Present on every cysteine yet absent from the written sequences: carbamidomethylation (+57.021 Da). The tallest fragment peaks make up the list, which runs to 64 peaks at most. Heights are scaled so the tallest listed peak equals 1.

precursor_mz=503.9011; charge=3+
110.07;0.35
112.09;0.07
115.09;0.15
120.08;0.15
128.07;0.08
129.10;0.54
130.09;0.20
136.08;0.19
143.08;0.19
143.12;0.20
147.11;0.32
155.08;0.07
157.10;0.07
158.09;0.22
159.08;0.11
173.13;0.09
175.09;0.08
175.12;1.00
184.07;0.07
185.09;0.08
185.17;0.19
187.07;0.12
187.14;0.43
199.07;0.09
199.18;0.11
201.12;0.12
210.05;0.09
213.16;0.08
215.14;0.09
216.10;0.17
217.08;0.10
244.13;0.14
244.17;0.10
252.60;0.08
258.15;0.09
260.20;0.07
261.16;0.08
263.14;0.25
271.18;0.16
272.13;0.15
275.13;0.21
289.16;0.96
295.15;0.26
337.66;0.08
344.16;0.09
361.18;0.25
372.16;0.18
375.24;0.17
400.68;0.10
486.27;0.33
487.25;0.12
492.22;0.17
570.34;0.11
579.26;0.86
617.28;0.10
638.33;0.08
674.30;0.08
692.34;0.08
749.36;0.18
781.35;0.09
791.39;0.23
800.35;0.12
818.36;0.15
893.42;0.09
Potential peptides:
* HHN[Deamidated]GGIGSGISMGER, fairly high
Bond coverage: 10 of 14; Protein match: SXP/RAL-2 family protein Ani s 5-like cation-binding domain-containing protein (srlf-7, Q18577); Residues: 214-228; Organism: Caenorhabditis elegans; Measured neutral mass: 1508.681 Da; Order not fixed by the main ion series: N3-G5, G13-E14
Peak labels: 175.12 [y1], 579.26 [y5], 110.07 [imm(H)], 361.18 [y3], 158.09 [y1-NH3], 275.13 [b2], 372.16 [b8-H2O++], 749.36 [y7], 492.22 [y4], 818.36 [b9], 800.35 [b9-H2O], 400.68 [b9-H2O++], 617.28 [b6], 258.15 [int. IGS], 344.16 [y3-NH3], 893.42 [y9], 252.60 [b5++], 337.66 [b7++], 692.34 [y6], 674.30 [b7], 112.09 [imm(R-NH3)]

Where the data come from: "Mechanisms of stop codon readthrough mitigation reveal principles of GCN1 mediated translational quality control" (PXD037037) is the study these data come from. Organisms in this study: Caenorhabditis elegans and Homo sapiens. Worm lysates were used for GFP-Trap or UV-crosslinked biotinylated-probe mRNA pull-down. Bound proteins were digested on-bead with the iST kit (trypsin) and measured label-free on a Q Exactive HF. The digest was prepared with trypsin. Fragmentation: HCD; instrument: Q Exactive HF.